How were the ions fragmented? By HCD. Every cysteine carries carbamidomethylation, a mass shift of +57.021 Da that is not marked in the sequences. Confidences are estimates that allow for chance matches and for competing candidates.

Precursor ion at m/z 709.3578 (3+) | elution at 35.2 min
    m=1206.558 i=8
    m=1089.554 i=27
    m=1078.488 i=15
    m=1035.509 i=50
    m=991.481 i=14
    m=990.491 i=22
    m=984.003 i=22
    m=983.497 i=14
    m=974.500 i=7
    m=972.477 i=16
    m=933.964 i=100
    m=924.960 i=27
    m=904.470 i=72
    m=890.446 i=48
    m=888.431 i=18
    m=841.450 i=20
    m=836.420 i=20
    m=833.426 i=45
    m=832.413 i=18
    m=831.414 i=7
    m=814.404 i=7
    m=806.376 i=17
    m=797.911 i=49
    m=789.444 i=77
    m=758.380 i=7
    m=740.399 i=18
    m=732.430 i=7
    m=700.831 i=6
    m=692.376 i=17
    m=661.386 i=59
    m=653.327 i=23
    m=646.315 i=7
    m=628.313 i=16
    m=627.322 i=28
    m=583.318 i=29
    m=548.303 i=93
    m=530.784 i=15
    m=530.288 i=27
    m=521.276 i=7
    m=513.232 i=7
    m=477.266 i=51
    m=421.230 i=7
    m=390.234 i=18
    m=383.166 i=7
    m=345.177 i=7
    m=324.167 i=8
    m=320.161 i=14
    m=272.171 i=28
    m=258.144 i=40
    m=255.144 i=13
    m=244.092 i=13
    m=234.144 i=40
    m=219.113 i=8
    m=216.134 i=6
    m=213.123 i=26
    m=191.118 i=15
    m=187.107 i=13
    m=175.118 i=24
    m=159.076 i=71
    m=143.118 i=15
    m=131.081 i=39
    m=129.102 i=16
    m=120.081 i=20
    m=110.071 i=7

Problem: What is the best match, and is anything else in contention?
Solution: SAVSNAGSKSSVM(ox)DGAIASGVSK - 90%

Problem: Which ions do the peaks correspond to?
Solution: [(129.10, "y1-H2O"), (131.08, "a2"), (159.08, "b2"), (187.11, "y4-NH3^2+"), (216.13, "y2-H2O"), (234.14, "y2"), (244.09, "internal DGA"), (258.14, "b3"), (345.18, "b4"), (390.23, "y4"), (477.27, "y5"), (513.23, "b6-NH3"), (530.29, "y6-H2O"), (548.30, "y6"), (661.39, "y7"), (732.43, "y8"), (789.44, "y9"), (904.47, "y10")]

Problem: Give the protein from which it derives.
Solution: WD repeat-containing protein 20 (WDR20, Q8TBZ3), residues 438 to 460.

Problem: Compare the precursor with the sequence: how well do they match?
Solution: theoretical_mz=709.3513; error=+9.1 ppm.